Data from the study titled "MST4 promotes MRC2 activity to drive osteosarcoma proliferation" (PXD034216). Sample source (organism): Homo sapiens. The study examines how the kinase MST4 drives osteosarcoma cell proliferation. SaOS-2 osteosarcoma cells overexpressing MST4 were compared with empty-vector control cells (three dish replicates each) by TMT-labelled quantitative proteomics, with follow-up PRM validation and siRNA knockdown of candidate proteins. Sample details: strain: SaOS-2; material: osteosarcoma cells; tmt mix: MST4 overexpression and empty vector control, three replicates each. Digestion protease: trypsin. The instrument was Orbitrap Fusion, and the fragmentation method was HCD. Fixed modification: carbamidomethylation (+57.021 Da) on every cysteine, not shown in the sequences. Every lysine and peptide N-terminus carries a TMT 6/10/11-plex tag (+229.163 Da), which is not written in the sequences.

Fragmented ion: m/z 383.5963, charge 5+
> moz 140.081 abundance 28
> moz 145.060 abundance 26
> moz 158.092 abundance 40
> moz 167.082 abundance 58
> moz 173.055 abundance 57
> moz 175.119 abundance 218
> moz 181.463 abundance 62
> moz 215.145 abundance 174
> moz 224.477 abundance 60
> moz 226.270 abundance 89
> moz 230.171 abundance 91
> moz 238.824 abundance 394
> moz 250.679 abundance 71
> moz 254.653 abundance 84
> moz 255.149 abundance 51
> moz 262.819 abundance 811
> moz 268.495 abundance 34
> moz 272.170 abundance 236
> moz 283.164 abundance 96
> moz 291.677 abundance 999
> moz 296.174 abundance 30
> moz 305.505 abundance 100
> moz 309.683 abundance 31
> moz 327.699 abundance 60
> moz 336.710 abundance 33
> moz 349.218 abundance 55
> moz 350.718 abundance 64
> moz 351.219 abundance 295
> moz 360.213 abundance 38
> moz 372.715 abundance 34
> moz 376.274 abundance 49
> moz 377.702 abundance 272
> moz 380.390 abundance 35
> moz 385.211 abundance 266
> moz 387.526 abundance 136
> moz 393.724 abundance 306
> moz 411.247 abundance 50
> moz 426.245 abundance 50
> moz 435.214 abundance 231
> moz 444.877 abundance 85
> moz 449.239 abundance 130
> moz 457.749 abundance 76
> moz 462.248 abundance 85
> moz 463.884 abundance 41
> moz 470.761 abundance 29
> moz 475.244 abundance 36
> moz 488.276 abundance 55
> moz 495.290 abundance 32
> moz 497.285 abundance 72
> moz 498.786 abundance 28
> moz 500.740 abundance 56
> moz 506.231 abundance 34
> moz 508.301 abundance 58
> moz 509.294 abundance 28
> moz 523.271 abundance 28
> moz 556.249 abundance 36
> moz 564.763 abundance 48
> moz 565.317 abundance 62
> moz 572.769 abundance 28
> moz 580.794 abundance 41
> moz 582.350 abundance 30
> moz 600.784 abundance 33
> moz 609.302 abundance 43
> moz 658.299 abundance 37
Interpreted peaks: {"145.060": "internal-DG-CO", "158.092": "y1-NH3", "173.055": "internal-DG", "175.119": "y1", "181.463": "b2³⁺", "224.477": "b3³⁺", "230.171": "cleaved tag", "254.653": "y4-NH3²⁺", "255.149": "y2-NH3", "262.819": "b4³⁺", "272.170": "y2", "283.164": "y5-NH3²⁺", "291.677": "y5²⁺", "305.505": "b5³⁺", "327.699": "b3-NH3²⁺", "377.702": "y7²⁺", "385.211": "b4-NH3²⁺", "387.526": "b7³⁺", "393.724": "b4²⁺", "411.247": "y3-NH3", "435.214": "y8²⁺", "444.877": "b9³⁺", "449.239": "b5-NH3²⁺", "457.749": "b5²⁺", "463.884": "b10³⁺", "500.740": "y9²⁺", "508.301": "y4-NH3", "523.271": "b6²⁺", "556.249": "y10-NH3²⁺", "564.763": "y10²⁺", "565.317": "y5-NH3", "582.350": "y5", "600.784": "b8-NH3²⁺", "609.302": "b8²⁺", "658.299": "b9-NH3²⁺"}
Peptide candidates: {"RREDQMDGDGPRPR": 0.99}
Modifications: only the fixed ones
Elemental formula: C73[13C]4H129N28[15N]O26S
Monoisotopic mass: 1912.9489 Da
Mass error: -2.0 ppm
Explained intensity: 71%
Bonds covered: 11 of 13
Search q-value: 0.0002
Protein match: Surfeit locus protein 2 (SURF2, Q15527)
Measured neutral mass: 1912.945 Da